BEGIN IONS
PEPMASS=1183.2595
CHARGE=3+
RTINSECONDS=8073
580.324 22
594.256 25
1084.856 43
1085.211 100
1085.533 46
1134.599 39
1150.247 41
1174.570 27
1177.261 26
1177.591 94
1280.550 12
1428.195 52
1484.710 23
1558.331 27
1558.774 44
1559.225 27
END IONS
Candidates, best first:
1) VPVHFINEEAPVKKGGEISHVESEIEVSC(cam)EAK, tentative
Neutral mass: 3546.757 Da
Explained peaks: 580.32 [b5], 594.26 [y5], 1084.86 [y29^3], 1134.60 [b21^2], 1177.26 [p-H2O^3], 1177.59 [p-NH3^3], 1280.55 [y11], 1428.20 [y26^2], 1484.71 [y27^2]

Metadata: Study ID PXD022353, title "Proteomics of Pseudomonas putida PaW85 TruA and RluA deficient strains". This sample is of Pseudomonas putida KT2440 origin. The sample: strain: PaW85 (KT2440 isogenic); material: whole cells; genotype: wild type; medium: M9 glucose + casamino acids; time: mid-log phase. Enzyme used for proteolysis: trypsin. Spectrometer: LTQ Orbitrap XL.